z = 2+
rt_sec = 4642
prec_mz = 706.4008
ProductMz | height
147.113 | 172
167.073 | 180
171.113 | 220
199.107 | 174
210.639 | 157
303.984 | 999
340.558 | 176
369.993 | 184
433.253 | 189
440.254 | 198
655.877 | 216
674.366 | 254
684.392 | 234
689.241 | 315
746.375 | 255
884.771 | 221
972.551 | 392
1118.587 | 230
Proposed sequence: TPIQLLHEYGIK 90%
Molecular formula: C66H106N16O18
Calculated mass: 1410.7871 Da
Error: -0.0 ppm
Matched intensity: 34%
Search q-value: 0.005
Protein match: Interferon-inducible double-stranded RNA-dependent protein kinase activator A homolog (prkra, B0V3F8)
Position in protein: 10-21
Species: Danio rerio
Measured neutral mass: 1410.787 Da
Order not fixed by the main ion series: I3-Q4, H7-I11
Matched peaks: 147.11 (y1) | 171.11 (a2) | 199.11 (b2) | 440.25 (b4) | 655.88 (y11++) | 746.38 (y6) | 972.55 (y8)

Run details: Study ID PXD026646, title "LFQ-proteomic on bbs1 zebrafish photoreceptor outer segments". The sample under study is from Danio rerio. Sample details: material: photoreceptor outer segments (retina); genotype: bbs1 knockout; time: adult, 5 months; extract: sucrose gradient enriched outer segments. Digest: trypsin. The peptide ions were fragmented by HCD; the mass spectrometer was Q Exactive HF.